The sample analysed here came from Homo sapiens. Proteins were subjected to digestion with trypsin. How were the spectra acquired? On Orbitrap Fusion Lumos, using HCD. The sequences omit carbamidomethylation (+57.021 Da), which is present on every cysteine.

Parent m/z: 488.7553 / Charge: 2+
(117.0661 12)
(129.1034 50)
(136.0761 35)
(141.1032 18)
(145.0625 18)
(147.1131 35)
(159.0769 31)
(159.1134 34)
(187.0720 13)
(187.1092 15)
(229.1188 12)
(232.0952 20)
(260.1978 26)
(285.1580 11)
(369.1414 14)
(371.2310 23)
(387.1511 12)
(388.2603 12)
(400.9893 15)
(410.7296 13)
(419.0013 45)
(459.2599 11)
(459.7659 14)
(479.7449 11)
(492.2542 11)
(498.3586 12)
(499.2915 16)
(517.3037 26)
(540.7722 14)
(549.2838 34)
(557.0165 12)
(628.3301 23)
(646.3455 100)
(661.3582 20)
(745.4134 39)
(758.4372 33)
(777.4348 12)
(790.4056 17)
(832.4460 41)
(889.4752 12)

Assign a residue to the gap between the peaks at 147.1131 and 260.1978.
Gap 113.0847: leucine or isoleucine (L/I), residue mass 113.0841.

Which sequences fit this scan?
SGSVEEQLK (confident, 99%)

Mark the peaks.
  646.3455 y5
  129.1034 y1-H2O
  832.4460 y7
  745.4134 y6
  147.1131 y1
  159.1134 int SV-CO
  260.1978 y2
  517.3037 y4
  628.3301 y5-H2O
  371.2310 y3-NH3
  232.0952 b3
  145.0625 b2
  499.2915 y4-H2O
  187.1092 int SV
  388.2603 y3
  889.4752 y8
  229.1188 int VE
  117.0661 a2
  479.7449 precursor-H2O 2+

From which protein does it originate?
NAD(P)H oxidoreductase RTN4IP1, mitochondrial (RTN4IP1, Q8WWV3), residues 257 to 265.

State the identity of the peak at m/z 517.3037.
m/z 517.3037 is identified as y4, representing the last 4 residues (EQLK), charge 1+.

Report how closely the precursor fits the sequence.
m/z (calc) = 488.7509; error = +9.0 ppm.